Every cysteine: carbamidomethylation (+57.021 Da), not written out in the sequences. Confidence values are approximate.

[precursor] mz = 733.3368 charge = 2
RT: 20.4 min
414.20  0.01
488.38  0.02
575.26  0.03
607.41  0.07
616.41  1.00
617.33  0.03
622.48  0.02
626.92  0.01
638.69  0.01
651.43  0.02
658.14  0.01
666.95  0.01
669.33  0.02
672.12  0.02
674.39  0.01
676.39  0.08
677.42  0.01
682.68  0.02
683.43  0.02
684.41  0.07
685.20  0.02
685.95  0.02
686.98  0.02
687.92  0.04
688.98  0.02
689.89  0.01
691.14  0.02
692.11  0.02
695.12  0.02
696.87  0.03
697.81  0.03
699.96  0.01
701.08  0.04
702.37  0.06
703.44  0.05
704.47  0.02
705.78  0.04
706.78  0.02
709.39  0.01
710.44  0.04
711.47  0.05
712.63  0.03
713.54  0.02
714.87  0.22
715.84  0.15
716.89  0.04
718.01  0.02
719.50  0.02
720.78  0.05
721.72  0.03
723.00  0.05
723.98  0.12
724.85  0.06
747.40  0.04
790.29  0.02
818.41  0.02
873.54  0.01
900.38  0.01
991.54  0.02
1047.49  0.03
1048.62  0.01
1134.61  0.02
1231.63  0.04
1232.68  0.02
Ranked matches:
* SFPSGGDAATSGGGAAR	99%
Modified residues: none
Precursor mass error: -0.2 ppm
Protein match: Uncharacterized protein (CHLRE_07g336750v5, A0A2K3DKA0)
Species: Chlamydomonas reinhardtii
Order not fixed by the main ion series: S1-F2, P3-S4, G5-D7, G12-R17
Fragment assignments: 488.38 y6, 575.26 y7, 616.41 y15++, 676.39 y8, 677.42 y8 isotope, 719.50 b8, 723.98 precursor-H2O++, 747.40 y9, 818.41 y10, 1047.49 y13, 1048.62 y13 isotope, 1231.63 y15, 1232.68 y15 isotope

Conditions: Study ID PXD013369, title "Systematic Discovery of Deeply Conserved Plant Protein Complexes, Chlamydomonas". Material from Chlamydomonas reinhardtii was analysed. Protein cleavage by trypsin. Fragmented by CID. MS2 resolution: low (0.5 m/z tolerance).